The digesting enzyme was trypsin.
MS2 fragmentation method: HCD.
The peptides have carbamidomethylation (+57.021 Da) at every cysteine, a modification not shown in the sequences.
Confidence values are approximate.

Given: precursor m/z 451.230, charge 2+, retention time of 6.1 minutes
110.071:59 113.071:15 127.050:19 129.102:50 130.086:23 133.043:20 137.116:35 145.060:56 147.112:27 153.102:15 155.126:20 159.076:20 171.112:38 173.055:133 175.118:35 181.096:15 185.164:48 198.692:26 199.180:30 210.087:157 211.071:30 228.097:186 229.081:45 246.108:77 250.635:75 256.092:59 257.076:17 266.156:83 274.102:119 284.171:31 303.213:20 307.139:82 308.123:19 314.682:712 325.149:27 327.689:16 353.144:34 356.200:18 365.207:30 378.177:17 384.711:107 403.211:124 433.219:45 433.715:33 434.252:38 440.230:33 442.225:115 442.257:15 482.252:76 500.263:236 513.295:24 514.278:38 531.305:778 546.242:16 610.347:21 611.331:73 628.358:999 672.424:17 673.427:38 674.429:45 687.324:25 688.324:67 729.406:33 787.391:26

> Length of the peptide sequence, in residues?
It has 8 residues.

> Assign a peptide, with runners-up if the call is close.
N(+0.98)GTPPMRK (confident)

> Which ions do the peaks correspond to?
{"y1-H2O": 129.102, "y1-NH3": 130.086, "a2": 145.060, "y1": 147.112, "internal GT": 159.076, "b2": 173.055, "a3": 246.108, "b3-H2O": 256.092, "b3-NH3": 257.076, "y4^2+": 266.156, "b3": 274.102, "y2": 303.213, "y5^2+": 314.682, "b4-H2O": 353.144, "y6-H2O^2+": 356.200, "y6^2+": 365.207, "b7^2+": 378.177, "y7-H2O^2+": 384.711, "y3": 434.252, "precursor-H2O^2+": 442.225, "internal PPMR": 482.252, "y4-H2O": 513.295, "y4-NH3": 514.278, "y4": 531.305, "y5-NH3": 611.331, "y5": 628.358, "y6": 729.406}